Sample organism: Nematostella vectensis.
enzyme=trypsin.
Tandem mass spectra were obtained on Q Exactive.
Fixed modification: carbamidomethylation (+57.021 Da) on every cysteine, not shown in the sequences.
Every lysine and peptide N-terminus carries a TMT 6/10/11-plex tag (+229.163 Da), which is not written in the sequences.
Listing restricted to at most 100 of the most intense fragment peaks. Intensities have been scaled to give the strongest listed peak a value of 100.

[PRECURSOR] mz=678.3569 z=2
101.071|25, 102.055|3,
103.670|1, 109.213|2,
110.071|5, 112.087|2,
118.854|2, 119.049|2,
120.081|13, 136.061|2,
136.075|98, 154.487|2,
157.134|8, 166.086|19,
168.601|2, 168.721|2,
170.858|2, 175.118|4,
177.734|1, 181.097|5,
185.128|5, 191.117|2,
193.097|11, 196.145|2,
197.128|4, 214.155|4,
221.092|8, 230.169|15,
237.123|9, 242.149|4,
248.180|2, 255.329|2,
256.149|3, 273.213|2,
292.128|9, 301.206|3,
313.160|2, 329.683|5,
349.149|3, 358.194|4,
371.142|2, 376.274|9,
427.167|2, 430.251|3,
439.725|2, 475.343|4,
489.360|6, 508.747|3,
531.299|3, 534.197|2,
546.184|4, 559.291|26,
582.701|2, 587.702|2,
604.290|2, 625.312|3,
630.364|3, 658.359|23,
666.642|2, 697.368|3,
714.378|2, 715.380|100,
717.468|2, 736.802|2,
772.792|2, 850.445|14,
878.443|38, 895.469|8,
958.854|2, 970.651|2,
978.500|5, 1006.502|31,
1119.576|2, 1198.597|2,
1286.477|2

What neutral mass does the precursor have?
1354.699 Da, from (m/z − 1.00728) × 2.

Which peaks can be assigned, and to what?
imm Q 101.071 | imm E 102.055 | imm F 120.081 | imm Y 136.075 | int. LA-CO 157.134 | y1 166.086 | int. LA 185.128 | int. GY-CO 193.097 | int. QL-CO 214.155 | int. GY 221.092 | tag ion 230.169 | y2 237.123 | int. QL 242.149 | a1 273.213 | int. YQ 292.128 | b1 301.206 | int. GYQ 349.149 | b2 430.251 | a3 531.299 | b3 559.291 | a4 630.364 | b4 658.359 | b5-H2O 697.368 | b5 715.380 | a6 850.445 | b6 878.443 | a7 978.500 | b7 1006.502 | b8 1119.576

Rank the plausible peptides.
AEEVGYQLAF (prob. 99%)